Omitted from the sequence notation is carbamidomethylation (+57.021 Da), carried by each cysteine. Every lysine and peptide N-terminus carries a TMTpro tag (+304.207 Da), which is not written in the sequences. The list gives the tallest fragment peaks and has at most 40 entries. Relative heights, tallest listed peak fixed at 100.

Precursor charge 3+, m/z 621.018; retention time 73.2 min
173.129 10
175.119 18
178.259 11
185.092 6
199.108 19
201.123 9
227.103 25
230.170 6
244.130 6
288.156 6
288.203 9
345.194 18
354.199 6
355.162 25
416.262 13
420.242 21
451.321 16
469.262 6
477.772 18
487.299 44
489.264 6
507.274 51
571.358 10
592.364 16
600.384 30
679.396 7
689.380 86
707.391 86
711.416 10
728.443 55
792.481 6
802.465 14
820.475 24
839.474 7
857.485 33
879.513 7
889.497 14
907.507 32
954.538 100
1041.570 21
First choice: DSISLSPEQLAQLR (confident)
Modified residues: only the fixed ones | Matched intensity: 92% | Backbone bonds with an ion: 12 of 13 | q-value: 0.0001 | Organism: Mus musculus
Peaks accounted for: [(175.119, "y(1)+"), (288.203, "y(2)+"), (416.262, "y(3)+"), (487.299, "y(4)+"), (600.384, "y(5)+"), (728.443, "y(6)+"), (857.485, "y(7)+"), (954.538, "y(8)+"), (477.772, "y(8)++"), (1041.570, "y(9)+"), (420.242, "b(1)+"), (507.274, "b(2)+"), (707.391, "b(4)+"), (820.475, "b(5)+"), (907.507, "b(6)+"), (711.416, "y(6)-NH3+"), (839.474, "y(7)-H2O+"), (469.262, "y(8)-NH3++"), (489.264, "b(2)-H2O+"), (689.380, "b(4)-H2O+"), (802.465, "b(5)-H2O+"), (889.497, "b(6)-H2O+"), (592.364, "a(3)+"), (679.396, "a(4)+"), (792.481, "a(5)+"), (879.513, "a(6)+"), (173.129, "internal SI-CO"), (185.092, "internal SP"), (199.108, "internal PE-CO"), (201.123, "internal SI"), (227.103, "internal PE"), (288.156, "internal SIS"), (355.162, "internal PEQ")]

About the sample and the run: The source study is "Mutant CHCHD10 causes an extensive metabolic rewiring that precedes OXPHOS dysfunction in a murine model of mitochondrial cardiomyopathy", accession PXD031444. The sample was taken from Mus musculus. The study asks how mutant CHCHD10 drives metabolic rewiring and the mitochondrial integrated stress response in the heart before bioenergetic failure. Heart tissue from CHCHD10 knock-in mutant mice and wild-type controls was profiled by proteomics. Proteins were subjected to digestion with trypsin. The instrument was Orbitrap Fusion Lumos, and the fragmentation method was HCD.